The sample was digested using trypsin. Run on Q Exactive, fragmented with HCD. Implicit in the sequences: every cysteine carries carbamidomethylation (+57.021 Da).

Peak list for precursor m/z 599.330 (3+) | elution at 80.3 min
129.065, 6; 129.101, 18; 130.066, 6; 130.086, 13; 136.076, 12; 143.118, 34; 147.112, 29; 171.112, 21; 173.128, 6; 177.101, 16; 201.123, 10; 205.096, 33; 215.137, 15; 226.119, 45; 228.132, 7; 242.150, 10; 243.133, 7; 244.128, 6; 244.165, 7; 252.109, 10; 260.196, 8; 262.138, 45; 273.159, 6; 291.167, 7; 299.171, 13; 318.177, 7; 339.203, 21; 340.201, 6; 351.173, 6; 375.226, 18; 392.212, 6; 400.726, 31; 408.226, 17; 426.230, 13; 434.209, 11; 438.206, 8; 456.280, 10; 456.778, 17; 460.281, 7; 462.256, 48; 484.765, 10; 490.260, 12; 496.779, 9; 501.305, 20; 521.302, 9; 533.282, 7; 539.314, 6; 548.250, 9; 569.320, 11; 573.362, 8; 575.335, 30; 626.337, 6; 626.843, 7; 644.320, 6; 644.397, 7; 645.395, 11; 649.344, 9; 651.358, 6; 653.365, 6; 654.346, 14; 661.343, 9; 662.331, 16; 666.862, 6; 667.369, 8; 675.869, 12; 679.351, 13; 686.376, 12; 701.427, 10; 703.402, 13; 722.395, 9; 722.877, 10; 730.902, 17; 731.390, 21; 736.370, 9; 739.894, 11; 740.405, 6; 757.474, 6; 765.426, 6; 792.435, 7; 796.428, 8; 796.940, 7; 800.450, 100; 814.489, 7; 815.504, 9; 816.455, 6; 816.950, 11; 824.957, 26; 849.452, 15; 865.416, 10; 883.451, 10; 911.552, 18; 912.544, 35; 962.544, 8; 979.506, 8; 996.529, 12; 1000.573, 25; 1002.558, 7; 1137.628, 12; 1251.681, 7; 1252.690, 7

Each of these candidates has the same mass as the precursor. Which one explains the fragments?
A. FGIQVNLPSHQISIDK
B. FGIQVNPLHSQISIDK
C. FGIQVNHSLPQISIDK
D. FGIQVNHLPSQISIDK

Choice C, FGIQVNHSLPQISIDK. Tally of matched b and y ions: 16 for A, 16 for B, 21 for C and 17 for D.

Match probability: 90%
Assigned peaks: 147.112 = y1, 262.138 = y2, 375.226 = y3, 462.256 = y4, 575.335 = y5, 703.402 = y6, 800.450 = y7, 400.726 = y7^2+, 1000.573 = y9, 1137.628 = y10, 569.320 = y10^2+, 1251.681 = y11, 626.337 = y11^2+, 675.869 = y12^2+, 739.894 = y13^2+, 796.428 = y14^2+, 824.957 = y15^2+, 205.096 = b2, 318.177 = b3, 883.451 = b8, 996.529 = b9, 129.101 = y1-18, 130.086 = y1-17, 244.128 = y2-18, 686.376 = y6-17, 392.212 = y7-17^2+, 666.862 = y12-18^2+, 667.369 = y12-17^2+, 730.902 = y13-18^2+, 731.390 = y13-17^2+, 816.455 = y15-17^2+, 865.416 = b8-18, 979.506 = b9-17, 490.260 = b9-17^2+, 177.101 = a2, 143.118 = int(GI-28), 171.112 = int(GI), 173.128 = int(SL-28), 201.123 = int(SL), 226.119 = int(PQ), 228.132 = int(QV), 242.150 = int(IQ), 252.109 = int(NH), 299.171 = int(GIQ), 339.203 = int(LPQ), 438.206 = int(VNHS), 654.346 = int(PQISID), 626.843 = y11^2+ 13C, 816.950 = y15-17^2+ 13C, 1252.690 = y11 13C